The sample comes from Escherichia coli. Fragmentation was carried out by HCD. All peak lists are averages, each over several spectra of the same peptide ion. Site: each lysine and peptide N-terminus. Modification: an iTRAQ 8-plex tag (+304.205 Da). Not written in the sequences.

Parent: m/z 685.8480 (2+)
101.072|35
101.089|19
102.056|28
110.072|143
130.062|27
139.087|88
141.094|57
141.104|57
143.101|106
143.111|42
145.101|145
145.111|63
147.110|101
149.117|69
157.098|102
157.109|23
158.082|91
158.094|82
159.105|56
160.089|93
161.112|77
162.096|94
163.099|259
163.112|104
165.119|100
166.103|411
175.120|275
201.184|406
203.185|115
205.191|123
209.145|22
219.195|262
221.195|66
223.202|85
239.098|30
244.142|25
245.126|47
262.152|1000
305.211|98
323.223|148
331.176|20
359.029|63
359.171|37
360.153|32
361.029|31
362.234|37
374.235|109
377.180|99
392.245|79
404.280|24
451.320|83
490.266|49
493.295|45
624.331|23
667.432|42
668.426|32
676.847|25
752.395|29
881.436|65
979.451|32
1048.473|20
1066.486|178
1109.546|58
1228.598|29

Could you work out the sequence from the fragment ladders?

The neutral mass of the precursor (m/z 685.8480, 2+) is 1369.681 Da.

y ladder as read from the C-terminus, with water plus a proton (19.018) as the base:
y1 175.120: +156.102 = R
y2 262.152: +87.032 = S
y3 377.180: +115.028 = tentatively D
y4 490.266: +113.086 = L/I
y? 979.451: +489.185 = a gap (residues unknown)
From the last y ion to the whole peptide (MH+): 391.24 = S with the terminal +304.21

b ladder (N-terminus first), start = proton (1.007):
b1 392.245: +391.238 = S with the terminal +304.21
b2 493.295: +101.050 = T
b3 624.331: +131.036 = M
b4 752.395: +128.064 = Q
b5 881.436: +129.041 = E
b7 1109.546: +228.110 = possibly D + L/I, or E + V, or M + P
From: last b ion; to: whole peptide (MH+ - H2O); difference: 243.13 = possibly R + S

Result: STMQEL<gap 115.028>SR, incomplete where a mass is shown. L stands for leucine or isoleucine, which have the same mass.

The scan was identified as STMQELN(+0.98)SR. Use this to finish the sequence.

Gap 115.028 -> N(+0.98) (115.027)
The peptide's calculated mass is 1369.681 Da.

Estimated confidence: 99%
Matched peaks:
262.152: y2
175.120: y1
377.180: y3
305.211: cleaved tag
158.094: y1-NH3
392.245: b1
881.436: b5
1109.546: b7
490.266: y4
245.126: y2-NH3
493.295: b2
359.171: y3-H2O
101.072: Imm-Q
979.451: y8
360.153: y3-NH3
752.395: b4
102.056: Imm-E
244.142: y2-H2O
676.847: precursor-H2O(2+)
624.331: b3
157.109: y1-H2O